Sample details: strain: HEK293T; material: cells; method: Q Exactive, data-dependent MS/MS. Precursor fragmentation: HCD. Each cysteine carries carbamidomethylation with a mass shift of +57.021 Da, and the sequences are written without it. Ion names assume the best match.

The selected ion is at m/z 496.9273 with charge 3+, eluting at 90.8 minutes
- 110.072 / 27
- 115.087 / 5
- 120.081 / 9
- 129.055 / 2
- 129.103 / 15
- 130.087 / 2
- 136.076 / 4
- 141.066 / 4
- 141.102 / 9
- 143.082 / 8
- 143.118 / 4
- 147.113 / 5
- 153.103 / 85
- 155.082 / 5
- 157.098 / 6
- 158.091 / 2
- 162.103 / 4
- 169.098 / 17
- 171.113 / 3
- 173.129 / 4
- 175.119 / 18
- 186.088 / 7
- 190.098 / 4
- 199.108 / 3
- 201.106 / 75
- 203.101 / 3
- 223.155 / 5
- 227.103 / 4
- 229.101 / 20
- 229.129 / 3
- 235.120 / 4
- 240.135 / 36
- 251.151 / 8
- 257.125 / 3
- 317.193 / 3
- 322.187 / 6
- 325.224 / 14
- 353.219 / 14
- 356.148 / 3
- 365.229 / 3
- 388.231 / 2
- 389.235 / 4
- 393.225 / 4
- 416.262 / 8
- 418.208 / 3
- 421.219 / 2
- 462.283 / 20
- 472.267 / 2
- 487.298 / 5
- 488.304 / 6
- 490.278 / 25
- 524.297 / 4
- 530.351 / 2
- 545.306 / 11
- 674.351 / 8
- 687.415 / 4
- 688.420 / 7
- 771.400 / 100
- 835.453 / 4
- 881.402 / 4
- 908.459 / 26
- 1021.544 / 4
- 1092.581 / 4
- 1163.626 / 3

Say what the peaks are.
175.12 y1 +R, 317.19 y3 +AA, 416.26 y4 +V, 545.31 y5 +E, 674.35 y6 +E, 771.40 y7 +P, 908.46 y8 +H, 1021.54 y9 +L, 1092.58 y10 +A, 1163.63 y11 +A, 229.10 b2 +PM, 158.09 y1-NH3, 229.13 y2-NH3, 201.11 a2, 115.09 int(AA-CO), 141.10 int(PA-CO), 143.08 int(AA), 143.12 int(VA-CO), 169.10 int(PA), 171.11 int(VA), 199.11 int(PE-CO), 223.16 int(LH-CO), 227.10 int(PE), 235.12 int(HP), 240.14 int(PAA), 251.15 int(LH), 322.19 int(ALH), 353.22 int(PAAL), 356.15 int(PEE), 393.23 int(AALH), 490.28 int(PAALH), 110.07 immonium H

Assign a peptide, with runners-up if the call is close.
PMPAALHPEEVAAR [99%]